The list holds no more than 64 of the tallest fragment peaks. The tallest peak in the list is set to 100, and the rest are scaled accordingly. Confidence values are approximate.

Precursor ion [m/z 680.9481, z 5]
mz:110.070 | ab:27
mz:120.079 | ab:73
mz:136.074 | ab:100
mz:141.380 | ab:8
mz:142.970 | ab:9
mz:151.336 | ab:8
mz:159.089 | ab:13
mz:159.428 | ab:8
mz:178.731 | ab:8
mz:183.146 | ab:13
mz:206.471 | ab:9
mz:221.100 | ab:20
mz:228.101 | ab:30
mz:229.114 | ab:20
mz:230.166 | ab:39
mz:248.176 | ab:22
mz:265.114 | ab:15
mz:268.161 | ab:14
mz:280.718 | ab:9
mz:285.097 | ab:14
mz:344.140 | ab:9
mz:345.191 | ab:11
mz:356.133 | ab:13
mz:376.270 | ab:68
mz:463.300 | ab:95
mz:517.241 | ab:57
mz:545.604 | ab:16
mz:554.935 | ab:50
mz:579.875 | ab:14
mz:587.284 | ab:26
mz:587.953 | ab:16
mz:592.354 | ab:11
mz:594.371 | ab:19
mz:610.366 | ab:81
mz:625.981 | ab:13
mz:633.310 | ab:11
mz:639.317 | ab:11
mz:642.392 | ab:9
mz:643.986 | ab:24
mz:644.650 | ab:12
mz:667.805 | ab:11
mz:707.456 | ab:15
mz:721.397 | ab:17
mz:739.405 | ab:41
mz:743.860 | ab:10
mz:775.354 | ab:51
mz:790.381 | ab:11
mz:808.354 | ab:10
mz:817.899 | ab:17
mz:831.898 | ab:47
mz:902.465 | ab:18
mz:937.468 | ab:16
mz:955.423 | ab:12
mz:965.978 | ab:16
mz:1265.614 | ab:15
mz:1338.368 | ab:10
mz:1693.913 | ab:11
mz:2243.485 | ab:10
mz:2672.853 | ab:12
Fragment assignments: 110.070: immonium H; 120.079: immonium F; 136.074: immonium Y; 221.100: b2-CH4SO; 229.114: int(DL); 230.166: whole tag; 268.161: int(PLG); 285.097: b2; 344.140: int(LDD); 356.133: b3; 376.270: y1; 463.300: y2; 517.241: b14+++; 554.935: b15+++; 587.284: b16+++; 592.354: y3-H2O; 610.366: y3; 639.317: b6-CH4SO; 643.986: b18+++; 721.397: y4-H2O; 739.405: y4; 775.354: b14++; 831.898: b15++; 902.465: y5
Best match: M[Oxidation]HAAYIRPGGVHQDLPLGLLDDIYEFSK[TMT6plex]
Reliability: 90%
Explained intensity: 67%
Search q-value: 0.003
Protein: NADH dehydrogenase [ubiquinone] iron-sulfur protein 2, mitochondrial (Ndufs2, Q91WD5)
Taxon: Mus musculus
Stretches of unproven order: M1-H2, A4-D14, L17-G18, L19-I23

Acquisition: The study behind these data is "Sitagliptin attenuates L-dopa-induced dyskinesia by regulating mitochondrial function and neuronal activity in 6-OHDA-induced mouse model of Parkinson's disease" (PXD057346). The material is from Mus musculus. The sample: run type: fraction series; material: striatum; mixed conditions: vehicle + L-dopa and sitagliptin + L-dopa; fraction: fraction 03. The protease used was trypsin. The instrument was Orbitrap Exploris 240, and the fragmentation method was HCD.